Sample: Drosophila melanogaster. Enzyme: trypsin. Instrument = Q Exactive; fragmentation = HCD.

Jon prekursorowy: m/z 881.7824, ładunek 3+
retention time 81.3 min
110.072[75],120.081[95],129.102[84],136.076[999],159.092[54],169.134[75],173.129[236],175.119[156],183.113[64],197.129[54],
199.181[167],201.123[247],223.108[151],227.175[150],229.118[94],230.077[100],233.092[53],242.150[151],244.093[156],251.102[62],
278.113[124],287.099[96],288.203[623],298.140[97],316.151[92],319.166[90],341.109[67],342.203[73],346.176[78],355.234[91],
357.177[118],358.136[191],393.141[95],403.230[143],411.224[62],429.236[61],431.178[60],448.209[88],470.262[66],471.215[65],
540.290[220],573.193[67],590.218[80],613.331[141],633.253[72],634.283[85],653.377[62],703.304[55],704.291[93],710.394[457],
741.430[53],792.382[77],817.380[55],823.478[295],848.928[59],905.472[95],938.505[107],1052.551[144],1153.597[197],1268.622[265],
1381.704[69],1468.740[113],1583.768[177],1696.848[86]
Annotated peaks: 136.076 [imm Y] | 288.203 [y2] | 710.394 [y6] | 823.478 [y7] | 1268.622 [y11] | 201.123 [b2] | 173.129 [a2] | 540.290 [y4] | 1153.597 [y10] | 358.136 [int(NDGA)] | 1583.768 [y14] | 199.181 [int(IL-28)] | 175.119 [y1] | 244.093 [int(DGA)] | 223.108 [int(SY-28)] | 242.150 [int(GAI)] | 227.175 [int(IL)] | 1052.551 [y9] | 403.230 [y3] | 278.113 [int(YN)] | 357.177 [int(DGAI)] | 1468.740 [y13] | 938.505 [y8] | 230.077 [int(ND)] | 298.140 [int(IDS-18)] | 287.099 [int(NDG)] | 393.141 [int(YND)] | 905.472 [y16^2] | 229.118 [int(ID)] | 704.291 [b7-17] | 316.151 [int(IDS)] | 355.234 [int(GAIL)] | 1696.848 [y15] | 346.176 [b3-18] | 792.382 [y14^2] | 110.072 [imm H] | 342.203 [int(LID)] | 633.253 [b6-17] | 1381.704 [y12] | 183.113 [b2-18] | 653.377 [y5] | 251.102 [int(SY)] | 429.236 [int(LIDS)] | 431.178 [int(DSLD)] | 848.928 [y15^2] | 817.380 [b8-17] | 703.304 [b7-18] | 233.092 [int(SY-18)]
Candidate: LSYNDGAILIDSLDTNDIGLHDLR
Est. probability: 0.99
Molecular formula: C114H183N31O41; Theoretical neutral mass: 2642.3188 Da; Mass error: +2.5 ppm; Bonds covered: 17 of 23; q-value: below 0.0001; Measured neutral mass: 2642.325 Da; Order taken from the database: L1-S2, Y3-I8